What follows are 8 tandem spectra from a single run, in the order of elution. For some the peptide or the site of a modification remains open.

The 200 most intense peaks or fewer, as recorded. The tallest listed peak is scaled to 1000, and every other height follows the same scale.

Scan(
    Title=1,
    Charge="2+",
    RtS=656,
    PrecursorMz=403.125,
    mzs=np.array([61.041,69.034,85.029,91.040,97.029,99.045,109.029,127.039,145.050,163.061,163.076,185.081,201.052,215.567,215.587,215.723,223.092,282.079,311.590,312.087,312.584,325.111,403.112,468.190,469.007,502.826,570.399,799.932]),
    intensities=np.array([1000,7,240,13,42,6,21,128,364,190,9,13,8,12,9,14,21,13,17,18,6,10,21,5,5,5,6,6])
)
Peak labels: no ion series assigned
Proposed sequence: unassigned

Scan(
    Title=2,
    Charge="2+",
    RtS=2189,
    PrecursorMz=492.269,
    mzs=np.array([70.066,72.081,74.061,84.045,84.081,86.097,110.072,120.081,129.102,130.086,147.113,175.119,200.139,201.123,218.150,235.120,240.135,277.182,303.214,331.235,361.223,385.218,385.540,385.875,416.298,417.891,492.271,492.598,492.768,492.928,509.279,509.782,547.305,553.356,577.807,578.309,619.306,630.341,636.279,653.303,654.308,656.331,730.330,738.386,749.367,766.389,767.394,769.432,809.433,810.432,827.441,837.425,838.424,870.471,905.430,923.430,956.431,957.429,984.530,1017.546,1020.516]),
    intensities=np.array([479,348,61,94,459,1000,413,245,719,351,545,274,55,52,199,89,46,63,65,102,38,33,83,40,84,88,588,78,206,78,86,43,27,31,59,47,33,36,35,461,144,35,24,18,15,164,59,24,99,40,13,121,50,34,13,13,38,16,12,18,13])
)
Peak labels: y1 +K = 147.113, y2 +A = 218.150, y3 +L = 331.235, b5 = 653.303, b6 +L = 766.389, b7 +A = 837.425, y1-H2O = 129.102, y1-NH3 = 130.086, y2-H2O = 200.139, y2-NH3 = 201.123, b5-NH3 = 636.279, b6-NH3 = 749.367, a7 = 809.433, precursor(2+) = 492.271, K-NH3 immonium = 84.081, L/I immonium = 86.097, F immonium = 120.081, precursor(2+) isotope = 492.768, b5 isotope = 654.308, b6 isotope = 767.394, a7 isotope = 810.432, b7 isotope = 838.424
Proposed sequence: RFFSDLAK, 80%

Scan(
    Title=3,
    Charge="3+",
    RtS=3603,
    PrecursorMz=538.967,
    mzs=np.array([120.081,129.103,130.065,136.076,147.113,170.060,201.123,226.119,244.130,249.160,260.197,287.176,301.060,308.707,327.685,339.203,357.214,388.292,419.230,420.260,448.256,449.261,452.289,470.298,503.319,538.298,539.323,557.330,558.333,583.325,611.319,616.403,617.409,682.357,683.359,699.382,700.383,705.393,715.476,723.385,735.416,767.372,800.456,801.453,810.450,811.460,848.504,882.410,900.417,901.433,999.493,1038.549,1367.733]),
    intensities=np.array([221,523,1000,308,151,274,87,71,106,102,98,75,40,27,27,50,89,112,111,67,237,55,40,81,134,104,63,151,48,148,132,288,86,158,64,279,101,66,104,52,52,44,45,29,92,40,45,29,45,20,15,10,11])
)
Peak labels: y1 +K = 147.113, y2 +I = 260.197, y4 +KD = 503.319, y5 +L = 616.403, y5(2+) = 308.707, b2 +IS = 201.123, b8 = 999.493, y1-H2O = 129.103, y3-H2O = 357.214, y11-NH3(2+) = 699.382, int. LKDI = 470.298, y5 isotope = 617.409
Proposed sequence: ISQQLQDWLKDIK, 80%

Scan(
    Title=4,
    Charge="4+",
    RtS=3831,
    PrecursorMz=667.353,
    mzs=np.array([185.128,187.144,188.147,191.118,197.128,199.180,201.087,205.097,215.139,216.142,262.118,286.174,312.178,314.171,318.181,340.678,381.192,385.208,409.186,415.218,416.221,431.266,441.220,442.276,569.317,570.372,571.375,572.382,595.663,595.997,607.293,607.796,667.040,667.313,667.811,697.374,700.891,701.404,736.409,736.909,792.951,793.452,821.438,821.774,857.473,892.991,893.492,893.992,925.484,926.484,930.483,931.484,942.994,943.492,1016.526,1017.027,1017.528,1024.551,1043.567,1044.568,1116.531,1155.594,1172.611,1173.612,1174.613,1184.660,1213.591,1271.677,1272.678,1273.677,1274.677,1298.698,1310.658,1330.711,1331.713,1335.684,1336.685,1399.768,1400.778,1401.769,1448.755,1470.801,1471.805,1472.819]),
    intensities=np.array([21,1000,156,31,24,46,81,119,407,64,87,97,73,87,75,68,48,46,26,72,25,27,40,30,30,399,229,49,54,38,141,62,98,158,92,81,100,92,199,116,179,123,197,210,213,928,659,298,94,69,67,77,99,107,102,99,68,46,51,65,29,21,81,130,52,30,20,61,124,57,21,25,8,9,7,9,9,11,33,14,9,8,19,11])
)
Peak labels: no ion series assigned
Proposed sequence: unassigned
Part of the spectrum fits: TLAEIAKVELDNMPLRGK (3+), giving b2 = 215.139, b3 = 286.174, b4 = 415.218, y5 = 570.372, y8 = 930.483, y9 = 1043.567, y10 = 1172.611, y11 = 1271.677, y12 = 1399.768, y13 = 1470.801

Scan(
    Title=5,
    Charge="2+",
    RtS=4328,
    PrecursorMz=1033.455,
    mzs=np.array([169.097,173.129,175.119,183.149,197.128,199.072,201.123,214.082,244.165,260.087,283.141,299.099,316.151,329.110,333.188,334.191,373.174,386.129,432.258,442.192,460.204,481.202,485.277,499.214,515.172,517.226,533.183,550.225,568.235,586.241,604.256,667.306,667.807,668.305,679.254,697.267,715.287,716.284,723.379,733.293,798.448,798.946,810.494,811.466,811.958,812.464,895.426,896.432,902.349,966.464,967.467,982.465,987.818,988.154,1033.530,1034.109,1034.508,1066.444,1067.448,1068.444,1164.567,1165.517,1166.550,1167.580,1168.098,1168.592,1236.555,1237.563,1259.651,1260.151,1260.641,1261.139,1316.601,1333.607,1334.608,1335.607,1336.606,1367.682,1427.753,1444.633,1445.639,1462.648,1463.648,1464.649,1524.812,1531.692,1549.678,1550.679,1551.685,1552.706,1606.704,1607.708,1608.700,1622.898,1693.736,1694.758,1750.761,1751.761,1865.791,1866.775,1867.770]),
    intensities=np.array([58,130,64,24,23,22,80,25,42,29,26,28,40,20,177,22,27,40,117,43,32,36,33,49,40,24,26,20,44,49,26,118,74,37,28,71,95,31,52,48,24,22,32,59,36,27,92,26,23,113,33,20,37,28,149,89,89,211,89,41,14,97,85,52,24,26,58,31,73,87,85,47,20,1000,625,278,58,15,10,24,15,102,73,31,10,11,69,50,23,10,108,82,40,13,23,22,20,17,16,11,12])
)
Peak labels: no ion series assigned
Proposed sequence: not identified

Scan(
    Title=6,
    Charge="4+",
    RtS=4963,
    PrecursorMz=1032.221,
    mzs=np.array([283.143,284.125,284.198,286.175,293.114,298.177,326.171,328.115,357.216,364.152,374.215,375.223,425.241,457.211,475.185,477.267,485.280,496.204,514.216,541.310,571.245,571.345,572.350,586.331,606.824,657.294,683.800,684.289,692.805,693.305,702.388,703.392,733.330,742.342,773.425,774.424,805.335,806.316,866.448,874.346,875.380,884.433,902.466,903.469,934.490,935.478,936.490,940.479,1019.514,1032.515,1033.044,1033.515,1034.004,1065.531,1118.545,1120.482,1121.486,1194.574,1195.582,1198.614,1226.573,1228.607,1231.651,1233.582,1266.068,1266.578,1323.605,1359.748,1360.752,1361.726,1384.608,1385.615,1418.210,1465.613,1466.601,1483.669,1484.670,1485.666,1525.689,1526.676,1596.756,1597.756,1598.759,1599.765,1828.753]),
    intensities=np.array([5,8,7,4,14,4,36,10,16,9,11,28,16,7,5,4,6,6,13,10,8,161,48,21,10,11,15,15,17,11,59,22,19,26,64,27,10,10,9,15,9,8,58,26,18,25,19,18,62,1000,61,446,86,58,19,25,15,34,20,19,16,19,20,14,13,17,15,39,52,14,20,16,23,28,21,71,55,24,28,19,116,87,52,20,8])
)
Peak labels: no ion series assigned
Proposed sequence: unassigned

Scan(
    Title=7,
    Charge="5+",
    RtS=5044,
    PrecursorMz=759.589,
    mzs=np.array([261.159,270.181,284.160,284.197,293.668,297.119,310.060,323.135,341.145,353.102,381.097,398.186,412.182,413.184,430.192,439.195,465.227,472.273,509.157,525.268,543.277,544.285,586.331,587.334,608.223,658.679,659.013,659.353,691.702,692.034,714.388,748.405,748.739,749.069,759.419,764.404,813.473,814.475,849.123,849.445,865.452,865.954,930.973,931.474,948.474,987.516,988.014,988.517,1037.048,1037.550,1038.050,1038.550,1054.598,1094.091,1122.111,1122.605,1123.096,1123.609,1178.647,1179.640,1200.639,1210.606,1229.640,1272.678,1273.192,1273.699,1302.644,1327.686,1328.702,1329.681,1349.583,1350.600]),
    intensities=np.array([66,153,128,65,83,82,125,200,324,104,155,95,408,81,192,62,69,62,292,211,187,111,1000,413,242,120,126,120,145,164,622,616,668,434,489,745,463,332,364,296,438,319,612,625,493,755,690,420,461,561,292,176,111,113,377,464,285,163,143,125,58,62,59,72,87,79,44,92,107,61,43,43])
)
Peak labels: no ion series assigned
Proposed sequence: no peptide assigned

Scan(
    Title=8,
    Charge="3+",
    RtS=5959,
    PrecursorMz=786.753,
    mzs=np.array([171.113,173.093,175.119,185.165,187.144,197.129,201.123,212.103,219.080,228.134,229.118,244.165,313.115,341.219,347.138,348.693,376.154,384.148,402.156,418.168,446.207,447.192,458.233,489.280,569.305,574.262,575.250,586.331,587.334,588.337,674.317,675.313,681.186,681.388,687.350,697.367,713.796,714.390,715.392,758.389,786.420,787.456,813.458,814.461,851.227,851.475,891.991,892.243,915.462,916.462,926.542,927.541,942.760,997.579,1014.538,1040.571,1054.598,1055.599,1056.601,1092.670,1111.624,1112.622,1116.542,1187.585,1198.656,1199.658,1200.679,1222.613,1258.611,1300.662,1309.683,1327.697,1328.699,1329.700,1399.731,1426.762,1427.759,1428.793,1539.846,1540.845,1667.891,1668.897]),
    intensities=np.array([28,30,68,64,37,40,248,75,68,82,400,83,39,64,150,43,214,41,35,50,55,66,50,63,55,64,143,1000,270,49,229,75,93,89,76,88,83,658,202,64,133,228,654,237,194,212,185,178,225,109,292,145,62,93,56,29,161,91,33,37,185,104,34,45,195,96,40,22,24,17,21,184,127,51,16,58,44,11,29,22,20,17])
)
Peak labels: no ion series assigned
Proposed sequence: unassigned

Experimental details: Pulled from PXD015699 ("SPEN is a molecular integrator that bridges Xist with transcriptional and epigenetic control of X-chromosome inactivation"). The sample derives from Mus musculus. Recorded for this sample: material: nuclear extract; extract: GFP-trap immunoprecipitate. The digest was prepared with trypsin. The instrument was Q Exactive HF-X, and the fragmentation method was HCD.